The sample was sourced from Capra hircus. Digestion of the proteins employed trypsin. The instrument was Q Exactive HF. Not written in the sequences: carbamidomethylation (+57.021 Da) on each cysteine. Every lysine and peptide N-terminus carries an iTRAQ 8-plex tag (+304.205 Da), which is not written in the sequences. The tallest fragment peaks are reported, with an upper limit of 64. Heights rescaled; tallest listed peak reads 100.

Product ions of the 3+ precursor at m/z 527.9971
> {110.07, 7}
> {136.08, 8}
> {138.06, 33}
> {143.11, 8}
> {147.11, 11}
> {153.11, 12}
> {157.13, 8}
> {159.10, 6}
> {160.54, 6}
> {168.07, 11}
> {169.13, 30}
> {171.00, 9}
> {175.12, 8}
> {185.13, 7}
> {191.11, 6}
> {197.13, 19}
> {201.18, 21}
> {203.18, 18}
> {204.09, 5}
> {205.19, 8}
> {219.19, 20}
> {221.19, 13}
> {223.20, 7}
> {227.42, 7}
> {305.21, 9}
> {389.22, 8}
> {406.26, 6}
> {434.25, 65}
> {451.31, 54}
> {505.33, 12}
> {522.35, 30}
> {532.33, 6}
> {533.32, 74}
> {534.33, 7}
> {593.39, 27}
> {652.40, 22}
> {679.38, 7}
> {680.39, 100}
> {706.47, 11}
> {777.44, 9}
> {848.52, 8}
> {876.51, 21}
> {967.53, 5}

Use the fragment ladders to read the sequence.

The 3+ precursor at m/z 527.9971 corresponds to a neutral mass of 1580.969 Da.

From a start of water plus a proton (19.018), the y ions read from the C-terminal end:
y1 451.31: +432.29 = K(+304.21)
y2 522.35: +71.04 = A
y3 593.39: +71.04 = A
y4 706.47: +113.08 = L/I
Delta mass, final y ion to intact peptide (MH+): 875.51 = an unassigned stretch

b series, reading in from the N-terminus, initial value a proton (1.007):
b1 434.25: +433.24 = E with the terminal +304.21
b2 533.32: +99.07 = V
b3 680.39: +147.07 = F
b4 777.44: +97.05 = P
b5 876.51: +99.07 = V

Answer: the peptide is EVFPVLAAK, with calculated mass 1580.975 Da. The mass differences alone cannot distinguish L from I.

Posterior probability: 99%
Fragment ions: y1 = 451.31, y2 = 522.35, y3 = 593.39, y4 = 706.47, b1 = 434.25, b2 = 533.32, b3 = 680.39, b4 = 777.44, b5 = 876.51, a1 = 406.26, a2 = 505.33, a3 = 652.40, cleaved tag = 305.21